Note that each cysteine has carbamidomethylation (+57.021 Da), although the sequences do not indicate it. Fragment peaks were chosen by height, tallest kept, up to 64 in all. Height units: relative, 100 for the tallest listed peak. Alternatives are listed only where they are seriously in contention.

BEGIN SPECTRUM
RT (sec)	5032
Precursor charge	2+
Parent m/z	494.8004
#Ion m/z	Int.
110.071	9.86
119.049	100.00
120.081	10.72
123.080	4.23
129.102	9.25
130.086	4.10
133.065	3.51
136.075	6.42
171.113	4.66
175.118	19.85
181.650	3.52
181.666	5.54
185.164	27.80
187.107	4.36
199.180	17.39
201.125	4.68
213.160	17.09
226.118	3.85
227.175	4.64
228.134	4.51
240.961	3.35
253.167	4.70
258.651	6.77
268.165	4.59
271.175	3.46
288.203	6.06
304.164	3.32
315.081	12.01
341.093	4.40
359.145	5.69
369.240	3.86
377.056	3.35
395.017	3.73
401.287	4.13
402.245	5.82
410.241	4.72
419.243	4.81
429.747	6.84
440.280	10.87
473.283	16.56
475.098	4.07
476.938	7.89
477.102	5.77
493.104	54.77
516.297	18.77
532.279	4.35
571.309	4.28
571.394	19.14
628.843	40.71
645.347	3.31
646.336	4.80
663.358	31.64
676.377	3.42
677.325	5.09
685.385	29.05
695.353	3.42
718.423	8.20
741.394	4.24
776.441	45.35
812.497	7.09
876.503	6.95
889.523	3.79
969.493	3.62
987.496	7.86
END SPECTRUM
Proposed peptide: VLLW(+3.99)AVQR
Assignment confidence: fairly high
Alternative assignments: none
Mods: oxidation to kynurenine on W4; Elemental formula: C46H77N13O11; Precursor error: -0.3 ppm; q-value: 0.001; Protein match: Probable fatty acid synthase Fas (Fatty acid synthetase) (fas, P95029); Protein's organism: Mycobacterium tuberculosis; Precursor neutral mass: 987.586 Da; Residues whose order the peaks leave open: V6-Q7
Peaks accounted for: 175.118 (y1) | 185.164 (a2) | 213.160 (b2) | 402.245 (y3) | 473.283 (y4) | 646.336 (y5-NH3) | 663.358 (y5) | 776.441 (y6) | 889.523 (y7)

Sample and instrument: The sample originates from Mycobacterium tuberculosis H37Rv. Digestion enzyme: trypsin. What were the spectra measured on? Orbitrap Eclipse.